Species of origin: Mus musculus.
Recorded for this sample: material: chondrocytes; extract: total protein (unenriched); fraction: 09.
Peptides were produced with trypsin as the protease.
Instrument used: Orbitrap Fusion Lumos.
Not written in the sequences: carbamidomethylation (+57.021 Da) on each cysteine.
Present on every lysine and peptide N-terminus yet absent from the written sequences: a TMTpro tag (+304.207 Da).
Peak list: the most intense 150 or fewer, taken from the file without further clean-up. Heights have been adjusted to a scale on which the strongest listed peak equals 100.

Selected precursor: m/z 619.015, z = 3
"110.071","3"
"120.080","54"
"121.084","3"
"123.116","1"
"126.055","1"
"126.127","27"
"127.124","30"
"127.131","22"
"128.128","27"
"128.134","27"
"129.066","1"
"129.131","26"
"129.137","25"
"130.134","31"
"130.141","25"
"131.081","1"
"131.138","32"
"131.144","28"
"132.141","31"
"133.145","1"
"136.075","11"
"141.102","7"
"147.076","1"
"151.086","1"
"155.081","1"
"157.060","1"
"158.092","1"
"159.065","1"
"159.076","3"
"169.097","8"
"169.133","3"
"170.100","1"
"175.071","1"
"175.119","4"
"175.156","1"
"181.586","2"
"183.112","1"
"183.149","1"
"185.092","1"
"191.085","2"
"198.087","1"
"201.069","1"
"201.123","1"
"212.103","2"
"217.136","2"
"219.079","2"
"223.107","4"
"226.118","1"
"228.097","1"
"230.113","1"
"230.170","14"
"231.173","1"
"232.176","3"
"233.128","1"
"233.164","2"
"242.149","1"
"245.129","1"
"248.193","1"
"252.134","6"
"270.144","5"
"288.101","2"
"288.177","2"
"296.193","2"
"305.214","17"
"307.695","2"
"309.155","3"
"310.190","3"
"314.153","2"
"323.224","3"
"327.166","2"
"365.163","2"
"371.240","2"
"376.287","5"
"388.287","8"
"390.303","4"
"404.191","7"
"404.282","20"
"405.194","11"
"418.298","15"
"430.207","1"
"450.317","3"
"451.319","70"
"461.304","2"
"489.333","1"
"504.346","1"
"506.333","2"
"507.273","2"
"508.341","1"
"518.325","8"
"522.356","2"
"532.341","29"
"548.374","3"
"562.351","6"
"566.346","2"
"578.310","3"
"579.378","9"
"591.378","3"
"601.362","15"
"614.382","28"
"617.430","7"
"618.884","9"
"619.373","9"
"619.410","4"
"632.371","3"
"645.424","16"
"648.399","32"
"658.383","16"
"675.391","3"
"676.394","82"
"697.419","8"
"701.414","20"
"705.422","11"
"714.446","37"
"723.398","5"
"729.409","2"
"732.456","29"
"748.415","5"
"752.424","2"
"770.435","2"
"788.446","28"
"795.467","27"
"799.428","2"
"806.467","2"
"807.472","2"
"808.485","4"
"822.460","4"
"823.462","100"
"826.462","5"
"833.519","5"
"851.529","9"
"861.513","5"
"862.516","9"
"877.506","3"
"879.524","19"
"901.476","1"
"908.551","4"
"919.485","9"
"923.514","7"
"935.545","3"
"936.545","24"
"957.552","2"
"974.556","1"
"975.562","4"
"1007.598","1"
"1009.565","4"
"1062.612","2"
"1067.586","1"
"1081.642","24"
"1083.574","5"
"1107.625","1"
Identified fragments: 451.319 -> y1; 614.382 -> y2; 307.695 -> y2(2+); 701.414 -> y3; 788.446 -> y4; 919.485 -> y5; 404.282 -> b1; 518.325 -> b2; 676.394 -> b4; 823.462 -> b5; 936.545 -> b6; 1067.586 -> b7; 770.435 -> y4-H2O; 901.476 -> y5-H2O; 601.362 -> b3-H2O; 658.383 -> b4-H2O; 376.287 -> a1; 591.378 -> a3; 648.399 -> a4; 795.467 -> a5; 908.551 -> a6; 131.081 -> internal-TG-CO; 147.076 -> internal-SS-CO; 157.060 -> internal-SS-H2O; 159.076 -> internal-TG; 175.071 -> internal-SS; 191.085 -> internal-MS-CO; 201.069 -> internal-MS-H2O; 217.136 -> internal-LM-CO; 219.079 -> internal-MS; 245.129 -> internal-LM; 120.080 -> imm. F; 136.075 -> imm. Y; 305.214 -> whole tag; 126.127 -> reporter; 127.124 -> reporter; 127.131 -> reporter; 128.128 -> reporter; 128.134 -> reporter; 129.131 -> reporter; 129.137 -> reporter; 130.134 -> reporter; 130.141 -> reporter; 131.138 -> reporter; 131.144 -> reporter; 132.141 -> reporter; 133.145 -> reporter; 121.084 -> imm. F 13C
Proposed peptides:
#1 VNTGFLMSSYK	99%
Modified residues: only the fixed ones | Chemical formula: C72[13C]14H137N15[15N]4O23S | Theoretical neutral mass: 1854.0207 Da | Cleavages seen: 9 of 10 | Taxon: Mus musculus | Stretches of unproven order: T3-G4